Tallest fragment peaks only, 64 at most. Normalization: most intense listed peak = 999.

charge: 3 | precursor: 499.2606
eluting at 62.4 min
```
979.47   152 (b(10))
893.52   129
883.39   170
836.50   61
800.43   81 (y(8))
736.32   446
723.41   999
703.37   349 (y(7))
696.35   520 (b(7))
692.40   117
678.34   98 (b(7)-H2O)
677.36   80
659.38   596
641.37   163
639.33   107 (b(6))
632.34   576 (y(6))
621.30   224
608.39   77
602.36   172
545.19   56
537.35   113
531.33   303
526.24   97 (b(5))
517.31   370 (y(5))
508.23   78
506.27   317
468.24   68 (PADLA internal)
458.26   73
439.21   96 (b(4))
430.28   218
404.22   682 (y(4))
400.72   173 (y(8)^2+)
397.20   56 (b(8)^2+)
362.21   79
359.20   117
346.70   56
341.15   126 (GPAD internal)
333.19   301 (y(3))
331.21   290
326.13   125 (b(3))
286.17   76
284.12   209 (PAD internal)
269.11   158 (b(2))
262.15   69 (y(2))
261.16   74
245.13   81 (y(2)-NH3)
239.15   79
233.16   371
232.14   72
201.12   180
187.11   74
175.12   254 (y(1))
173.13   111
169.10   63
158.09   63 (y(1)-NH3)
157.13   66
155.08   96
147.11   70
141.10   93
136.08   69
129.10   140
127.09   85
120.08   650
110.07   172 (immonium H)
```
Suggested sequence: MHGISLGPADLAASR - 99%
Molecular formula: C63H106N20O20S
Theoretical neutral mass: 1494.7613 Da
Intensity explained: 41%
Backbone bonds with an ion: 13 of 14

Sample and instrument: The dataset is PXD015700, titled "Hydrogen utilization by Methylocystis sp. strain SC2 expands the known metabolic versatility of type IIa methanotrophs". The sample originates from Methylocystis hydrogenophila. Peptides were generated by digestion with trypsin. What were the spectra measured on? Q Exactive.